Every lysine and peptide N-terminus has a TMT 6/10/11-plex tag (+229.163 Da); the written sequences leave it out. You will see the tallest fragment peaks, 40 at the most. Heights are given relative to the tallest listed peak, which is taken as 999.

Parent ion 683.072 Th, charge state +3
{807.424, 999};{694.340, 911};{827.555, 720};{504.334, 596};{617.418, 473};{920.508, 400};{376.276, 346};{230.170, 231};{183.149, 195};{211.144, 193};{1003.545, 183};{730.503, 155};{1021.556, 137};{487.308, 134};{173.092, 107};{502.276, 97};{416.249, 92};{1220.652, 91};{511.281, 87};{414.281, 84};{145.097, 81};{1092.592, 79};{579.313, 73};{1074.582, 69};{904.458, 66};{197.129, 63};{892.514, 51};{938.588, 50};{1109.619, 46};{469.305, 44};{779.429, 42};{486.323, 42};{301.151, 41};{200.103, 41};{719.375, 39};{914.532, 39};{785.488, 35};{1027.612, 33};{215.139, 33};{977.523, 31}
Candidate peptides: {"WYDLITAQPLIQK": "99%"}
PTMs: only the fixed ones; Calculated monoisotopic mass: 2046.1919 Da; Matched intensity: 93%; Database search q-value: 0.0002; Protein: Bifunctional glutamate/proline--tRNA ligase (GluProRS, P28668); Position in protein: 146-158; Protein's organism: Drosophila melanogaster; Residues the ladder does not order: none
Assignments: int(TA-28) (145.097), int(TA) (173.092), int(PL-28) (183.149), int(IT-18) (197.129), int(AQ) (200.103), int(PL) (211.144), int(IT) (215.139), cleaved tag (230.170), int(TAQ) (301.151), y1 (376.276), y5(2+) (414.281), b1 (416.249), y2-18 (486.323), y2-17 (487.308), y2 (504.334), b2 (579.313), y3 (617.418), b3 (694.340), y4 (730.503), a4 (779.429), b4 (807.424), y5 (827.555), a5 (892.514), b5 (920.508), y6-17 (938.588), b6-18 (1003.545), b6 (1021.556), b7-18 (1074.582), b7 (1092.592), b8 (1220.652)

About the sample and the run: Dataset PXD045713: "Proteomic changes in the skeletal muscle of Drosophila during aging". The sample analysed here came from Drosophila melanogaster. For digestion, trypsin was used. Setup: Orbitrap Fusion, HCD.